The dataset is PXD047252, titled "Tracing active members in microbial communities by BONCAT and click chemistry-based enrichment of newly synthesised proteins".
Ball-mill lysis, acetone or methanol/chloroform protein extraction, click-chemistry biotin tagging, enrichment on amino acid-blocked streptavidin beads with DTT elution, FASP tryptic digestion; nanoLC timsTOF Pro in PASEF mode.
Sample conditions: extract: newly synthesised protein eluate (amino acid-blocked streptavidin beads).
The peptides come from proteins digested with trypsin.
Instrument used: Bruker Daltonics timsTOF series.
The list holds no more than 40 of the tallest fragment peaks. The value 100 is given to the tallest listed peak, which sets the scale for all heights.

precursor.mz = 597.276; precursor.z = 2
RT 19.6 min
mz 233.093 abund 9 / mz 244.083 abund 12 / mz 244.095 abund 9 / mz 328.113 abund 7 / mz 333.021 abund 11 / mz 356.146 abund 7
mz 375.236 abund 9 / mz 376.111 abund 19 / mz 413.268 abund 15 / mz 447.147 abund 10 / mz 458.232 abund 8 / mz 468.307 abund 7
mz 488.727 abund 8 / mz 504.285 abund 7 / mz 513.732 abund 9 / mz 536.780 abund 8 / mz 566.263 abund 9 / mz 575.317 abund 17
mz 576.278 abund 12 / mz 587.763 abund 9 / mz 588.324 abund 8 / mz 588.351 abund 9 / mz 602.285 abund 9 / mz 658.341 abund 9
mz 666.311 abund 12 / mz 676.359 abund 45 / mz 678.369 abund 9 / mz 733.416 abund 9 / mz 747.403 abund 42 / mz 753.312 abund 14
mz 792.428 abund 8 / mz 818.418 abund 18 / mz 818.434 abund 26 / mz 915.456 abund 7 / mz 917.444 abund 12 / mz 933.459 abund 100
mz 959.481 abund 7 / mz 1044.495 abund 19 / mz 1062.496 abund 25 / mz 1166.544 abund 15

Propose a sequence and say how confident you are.
MEDAATAEISR
Match confidence: confident, 99%
Also possible: -

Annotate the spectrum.
375.236 (y3), 504.285 (y4), 575.317 (y5), 676.359 (y6), 747.403 (y7), 818.434 (y8), 933.459 (y9), 1062.496 (y10), 376.111 (b3), 447.147 (b4), 658.341 (y6-18), 915.456 (y9-18), 458.232 (y9-18^2), 1044.495 (y10-18), 233.093 (a2)

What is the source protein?
Malate synthase A (aceB, P08997, Escherichia coli), residues 445 to 455.

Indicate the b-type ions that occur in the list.
b3 and b4.

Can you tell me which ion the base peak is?
m/z 933.459 is identified as y9, representing the last 9 residues (DAATAEISR), charge 1+.